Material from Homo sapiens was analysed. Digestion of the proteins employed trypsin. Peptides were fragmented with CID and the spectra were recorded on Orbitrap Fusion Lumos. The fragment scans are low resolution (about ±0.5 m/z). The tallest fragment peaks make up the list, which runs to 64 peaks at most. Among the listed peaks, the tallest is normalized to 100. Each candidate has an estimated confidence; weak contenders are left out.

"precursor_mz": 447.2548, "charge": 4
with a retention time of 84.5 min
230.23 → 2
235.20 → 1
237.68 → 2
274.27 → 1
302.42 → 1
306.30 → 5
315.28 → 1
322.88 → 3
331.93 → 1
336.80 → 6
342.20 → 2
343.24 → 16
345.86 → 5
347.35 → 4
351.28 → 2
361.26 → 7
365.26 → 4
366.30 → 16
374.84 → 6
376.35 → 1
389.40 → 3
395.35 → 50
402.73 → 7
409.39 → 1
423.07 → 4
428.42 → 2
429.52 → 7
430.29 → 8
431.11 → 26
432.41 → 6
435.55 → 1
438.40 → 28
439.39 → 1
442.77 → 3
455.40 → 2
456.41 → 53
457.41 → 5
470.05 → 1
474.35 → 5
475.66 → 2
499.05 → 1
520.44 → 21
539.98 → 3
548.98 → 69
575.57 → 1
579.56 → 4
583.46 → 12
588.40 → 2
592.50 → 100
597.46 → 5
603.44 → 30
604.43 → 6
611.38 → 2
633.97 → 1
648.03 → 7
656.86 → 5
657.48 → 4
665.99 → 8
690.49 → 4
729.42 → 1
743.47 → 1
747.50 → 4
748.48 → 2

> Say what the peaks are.
y3 at 361.26, y4 at 474.35, y5 at 611.38, y8²⁺ at 520.44, y9²⁺ at 548.98, y10²⁺ at 592.50, y10³⁺ at 395.35, y11²⁺ at 665.99, b1 at 343.24, b2 at 456.41, b3 at 603.44, b4 at 690.49, b5 at 747.50, b8²⁺ at 588.40, y10-H2O²⁺ at 583.46, b2 isotope at 457.41, b3 isotope at 604.43

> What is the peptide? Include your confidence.
  [+229.1629]-LLFSGYQHHLSVR, firm

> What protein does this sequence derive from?
Ceroid-lipofuscinosis neuronal protein 6 (CLN6, Q9NWW5), residues 137 to 149.

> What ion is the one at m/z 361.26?
m/z 361.26 is assigned as y3, that is, the last 3 residues (SVR), charge 1+.

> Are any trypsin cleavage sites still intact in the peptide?
Zero.